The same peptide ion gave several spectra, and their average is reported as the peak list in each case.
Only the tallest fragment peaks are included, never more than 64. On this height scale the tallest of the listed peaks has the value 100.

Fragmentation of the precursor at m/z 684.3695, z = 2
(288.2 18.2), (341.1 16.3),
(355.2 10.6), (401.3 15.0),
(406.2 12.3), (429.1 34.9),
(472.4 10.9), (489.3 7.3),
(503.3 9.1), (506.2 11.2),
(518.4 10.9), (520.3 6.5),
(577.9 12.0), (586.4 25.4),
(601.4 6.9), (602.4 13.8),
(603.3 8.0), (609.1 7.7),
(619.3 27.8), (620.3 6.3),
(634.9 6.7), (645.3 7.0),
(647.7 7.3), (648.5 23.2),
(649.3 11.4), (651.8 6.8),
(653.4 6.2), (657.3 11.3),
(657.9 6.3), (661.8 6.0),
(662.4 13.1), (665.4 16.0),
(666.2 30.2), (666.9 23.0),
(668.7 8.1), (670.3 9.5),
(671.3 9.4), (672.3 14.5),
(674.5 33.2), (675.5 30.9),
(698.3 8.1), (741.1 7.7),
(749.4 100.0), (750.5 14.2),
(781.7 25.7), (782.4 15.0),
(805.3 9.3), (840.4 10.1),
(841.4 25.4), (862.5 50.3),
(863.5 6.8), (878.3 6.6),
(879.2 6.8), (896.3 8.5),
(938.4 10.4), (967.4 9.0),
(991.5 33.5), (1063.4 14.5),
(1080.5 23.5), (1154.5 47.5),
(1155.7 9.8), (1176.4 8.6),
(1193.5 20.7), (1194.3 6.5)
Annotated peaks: {"y6": 749.4, "y7": 862.5, "y9": 1154.5, "y8": 991.5, "b5": 619.3, "y5": 586.4, "b9": 1080.5, "b10": 1193.5, "y2": 288.2, "b6": 782.4, "y3": 401.3, "b9-NH3": 1063.4, "y6 isotope": 750.5, "y9++": 577.9, "b4": 506.2, "y4": 472.4, "y9 isotope": 1155.7, "b8": 967.4, "b7": 896.3, "b4-NH3": 489.3, "b5-H2O": 601.4, "y7 isotope": 863.5, "y10++": 634.9, "b7-H2O": 878.3, "b10 isotope": 1194.3, "b5 isotope": 620.3}
Peptide matches:
* VNYEIYNALIR: confident, 99%
PTMs: none
Molecular formula: C63H98N16O18
Calculated mass: 1366.7245 Da
Cleavages seen: 10 of 10
Protein: Myosin-52 (myo52, O94477)
Residues: 1305-1315

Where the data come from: Source species: Schizosaccharomyces pombe. Precursors were fragmented using CID. Fragment masses are of low resolution, good to about 0.5 m/z.